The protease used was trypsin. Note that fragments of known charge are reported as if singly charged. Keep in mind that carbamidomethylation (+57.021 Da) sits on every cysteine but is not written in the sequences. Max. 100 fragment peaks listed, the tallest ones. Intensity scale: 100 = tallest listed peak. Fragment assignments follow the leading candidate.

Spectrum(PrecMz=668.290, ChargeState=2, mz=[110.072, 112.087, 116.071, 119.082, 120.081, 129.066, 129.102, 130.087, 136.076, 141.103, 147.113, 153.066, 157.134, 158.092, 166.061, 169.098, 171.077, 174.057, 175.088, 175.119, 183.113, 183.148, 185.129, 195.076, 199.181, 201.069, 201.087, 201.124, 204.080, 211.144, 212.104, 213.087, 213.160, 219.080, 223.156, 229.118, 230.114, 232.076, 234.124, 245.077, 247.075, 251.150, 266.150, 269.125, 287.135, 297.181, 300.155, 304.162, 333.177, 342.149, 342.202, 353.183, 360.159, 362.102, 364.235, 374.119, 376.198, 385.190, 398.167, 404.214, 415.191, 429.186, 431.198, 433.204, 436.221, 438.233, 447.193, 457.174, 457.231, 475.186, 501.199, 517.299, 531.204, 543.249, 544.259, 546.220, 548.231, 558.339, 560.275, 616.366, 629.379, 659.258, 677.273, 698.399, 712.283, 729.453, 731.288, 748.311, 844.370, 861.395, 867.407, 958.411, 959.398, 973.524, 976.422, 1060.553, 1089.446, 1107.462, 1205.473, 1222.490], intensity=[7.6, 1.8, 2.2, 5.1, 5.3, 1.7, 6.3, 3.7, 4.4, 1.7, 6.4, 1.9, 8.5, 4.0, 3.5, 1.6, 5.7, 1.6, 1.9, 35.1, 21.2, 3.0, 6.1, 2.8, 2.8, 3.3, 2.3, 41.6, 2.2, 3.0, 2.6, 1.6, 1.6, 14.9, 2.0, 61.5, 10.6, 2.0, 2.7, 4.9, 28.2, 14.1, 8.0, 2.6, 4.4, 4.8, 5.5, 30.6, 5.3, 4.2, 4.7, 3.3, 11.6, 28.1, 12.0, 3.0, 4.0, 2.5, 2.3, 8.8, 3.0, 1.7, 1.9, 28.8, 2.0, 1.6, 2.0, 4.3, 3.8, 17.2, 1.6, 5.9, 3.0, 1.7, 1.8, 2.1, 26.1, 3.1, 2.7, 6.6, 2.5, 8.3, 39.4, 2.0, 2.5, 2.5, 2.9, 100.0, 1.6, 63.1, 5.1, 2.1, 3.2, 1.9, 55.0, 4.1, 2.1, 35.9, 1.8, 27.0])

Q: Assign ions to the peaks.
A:
- 175.119: y1 +R
- 304.162: y2 +E
- 433.204: y3 +E
- 548.231: y4 +D
- 677.273: y5 +E
- 748.311: y6 +A
- 861.395: y7 +L
- 431.198: y7++
- 976.422: y8 +D
- 1107.462: y9 +M
- 1222.490: y10 +D
- 229.118: b2 +LD
- 360.159: b3 +M
- 475.186: b4 +D
- 158.092: y1-NH3
- 287.135: y2-NH3
- 415.191: y3-H2O
- 531.204: y4-NH3
- 659.258: y5-H2O
- 731.288: y6-NH3
- 844.370: y7-NH3
- 958.411: y8-H2O
- 959.398: y8-NH3
- 1089.446: y9-H2O
- 1205.473: y10-NH3
- 342.149: b3-H2O
- 457.174: b4-H2O
- 201.124: a2
- 447.193: a4
- 157.134: int(LA-CO)
- 185.129: int(LA)
- 201.087: int(AE)
- 219.080: int(DM-CO)
- 245.077: int(ED)
- 247.075: int(DM)
- 300.155: int(DLA)
- 362.102: int(DMD)
- 374.119: int(EDE)
- 112.087: immonium R-NH3

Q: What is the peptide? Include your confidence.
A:
#1 LDMDLAEDEER, 0.99